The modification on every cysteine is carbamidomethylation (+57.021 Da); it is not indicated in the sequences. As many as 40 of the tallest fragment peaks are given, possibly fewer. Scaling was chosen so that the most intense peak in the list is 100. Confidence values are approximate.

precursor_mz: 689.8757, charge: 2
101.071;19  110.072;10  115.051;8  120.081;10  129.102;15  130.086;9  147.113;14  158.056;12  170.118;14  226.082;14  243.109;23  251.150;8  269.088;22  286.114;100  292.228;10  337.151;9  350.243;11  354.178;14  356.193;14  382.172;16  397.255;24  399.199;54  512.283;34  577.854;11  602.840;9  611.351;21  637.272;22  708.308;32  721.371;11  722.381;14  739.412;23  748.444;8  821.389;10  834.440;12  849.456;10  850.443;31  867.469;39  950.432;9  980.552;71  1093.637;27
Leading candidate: [+43.0058]-NQLLQQVDHLK
Confidence: 99%
PTMs: carbamylation on the N-terminus
Matched intensity: 72%
Bond coverage: 9 of 10
Protein match: Transcription factor Maf (MAF, O75444)
Position in protein: 321-331
Neutral mass: 1377.737 Da
Residues the ladder does not order: H9-L10
Assignments: b2+ (286.114) | y8+ (980.552) | b3+ (399.199) | b7+ (867.469) | b4+ (512.283) | b7-NH3+ (850.443) | y9+ (1093.637) | y3+ (397.255) | y6+ (739.412) | b2-NH3+ (269.088) | y5+ (611.351) | imm(Q) (101.071) | b3-NH3+ (382.172) | y1-H2O+ (129.102) | internal QQV (356.193) | y1+ (147.113) | y6-NH3+ (722.381) | b1+ (158.056) | b7-H2O+ (849.456) | imm(H) (110.072) | y10-NH3++ (602.840) | y1-NH3+ (130.086) | internal HL (251.150)

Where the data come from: The sample material stems from Homo sapiens. Enzyme: trypsin. Fragmentation: HCD.